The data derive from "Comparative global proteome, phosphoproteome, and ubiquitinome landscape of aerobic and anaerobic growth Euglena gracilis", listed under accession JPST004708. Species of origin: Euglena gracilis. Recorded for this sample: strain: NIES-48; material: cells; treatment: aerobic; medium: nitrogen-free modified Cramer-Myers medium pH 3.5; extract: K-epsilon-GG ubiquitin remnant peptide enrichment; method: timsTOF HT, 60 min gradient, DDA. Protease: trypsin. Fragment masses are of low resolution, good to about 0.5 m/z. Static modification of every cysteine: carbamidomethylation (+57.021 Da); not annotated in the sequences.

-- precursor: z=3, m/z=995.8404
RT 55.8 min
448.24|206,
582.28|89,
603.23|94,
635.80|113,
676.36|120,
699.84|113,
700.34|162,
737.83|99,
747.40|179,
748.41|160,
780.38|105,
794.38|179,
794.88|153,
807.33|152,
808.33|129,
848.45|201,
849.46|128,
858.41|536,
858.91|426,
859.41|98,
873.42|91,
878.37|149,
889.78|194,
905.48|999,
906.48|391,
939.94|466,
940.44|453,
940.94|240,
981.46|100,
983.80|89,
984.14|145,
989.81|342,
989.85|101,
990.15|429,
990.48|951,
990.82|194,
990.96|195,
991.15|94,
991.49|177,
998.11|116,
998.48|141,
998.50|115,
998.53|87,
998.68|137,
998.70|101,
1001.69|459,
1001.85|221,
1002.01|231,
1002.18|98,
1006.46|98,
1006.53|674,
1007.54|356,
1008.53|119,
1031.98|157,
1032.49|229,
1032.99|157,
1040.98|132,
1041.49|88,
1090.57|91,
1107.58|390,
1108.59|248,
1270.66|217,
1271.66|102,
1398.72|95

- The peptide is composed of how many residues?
  It contains 27 residues.

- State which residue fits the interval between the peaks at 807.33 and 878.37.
  Subtraction gives 71.04, which matches the residue mass of alanine (A) (71.04).

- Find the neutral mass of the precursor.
  2984.499 Da, obtained as 3 × (m/z − 1.00728).

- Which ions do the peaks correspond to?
  y4 at 448.24, b5 at 603.23, y12++ at 635.80, y6 at 676.36, y13++ at 700.34, b13++ at 737.83, y7 at 747.40, b14++ at 794.38, b7 at 807.33, y8 at 848.45, y8 M+1 at 849.46, b15++ at 858.41, b8 at 878.37, y24+++ at 889.78, y9 at 905.48, y9 M+1 at 906.48, b16++ at 939.94, b17-H2O++ or y18-H2O++ at 981.46, prec-H2O+++ at 990.15, y18++ or b17++ at 990.48, y10 at 1006.53, y10 M+1 at 1007.54, b18-H2O++ at 1031.98, b18++ at 1040.98, y11-NH3 or y20++ at 1090.57, y11 at 1107.58, y11 M+1 at 1108.59, y12 at 1270.66, y12 M+1 at 1271.66, y13 at 1398.72

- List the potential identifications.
  GFDPWGFAKPEELLQYTTGTADITLSK
Confidence: 99%

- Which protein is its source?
  Chloroplast light-harvesting protein CP29 Lhcb4 (A4QPH7), residues 59 to 85.